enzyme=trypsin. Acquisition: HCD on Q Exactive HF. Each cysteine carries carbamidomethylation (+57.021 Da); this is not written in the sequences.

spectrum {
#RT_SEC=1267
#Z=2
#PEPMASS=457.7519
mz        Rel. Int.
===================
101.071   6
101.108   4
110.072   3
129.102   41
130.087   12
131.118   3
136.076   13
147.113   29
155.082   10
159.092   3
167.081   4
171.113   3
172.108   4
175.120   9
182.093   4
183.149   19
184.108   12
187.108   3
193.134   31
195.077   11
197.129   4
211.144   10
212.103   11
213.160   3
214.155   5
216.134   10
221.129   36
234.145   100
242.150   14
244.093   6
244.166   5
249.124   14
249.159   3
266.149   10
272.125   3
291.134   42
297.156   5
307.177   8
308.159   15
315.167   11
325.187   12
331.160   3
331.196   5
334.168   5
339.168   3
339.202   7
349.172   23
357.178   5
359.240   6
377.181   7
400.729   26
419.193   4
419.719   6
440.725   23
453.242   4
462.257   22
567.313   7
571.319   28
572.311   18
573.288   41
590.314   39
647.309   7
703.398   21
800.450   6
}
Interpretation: NPLQLDSK - 50% or NPLQIDSK - 50%
Measured neutral mass: 913.489 Da
Ion assignments for the leading candidate:
mz,ion
147.113,y1
234.145,y2
349.172,y3
462.257,y4
590.314,y5
703.398,y6
800.450,y7
400.729,y7²⁺
212.103,b2
325.187,b3
453.242,b4
129.102,y1-H2O
130.087,y1-NH3
216.134,y2-H2O
331.160,y3-H2O
573.288,y5-NH3
195.077,b2-NH3
307.177,b3-H2O
308.159,b3-NH3
184.108,a2
183.149,int. PL-CO
211.144,int. PL
214.155,int. LQ-CO
242.150,int. LQ
339.202,int. PLQ
357.178,int. QLD
567.313,int. PLQLD
101.071,immonium Q
101.108,immonium K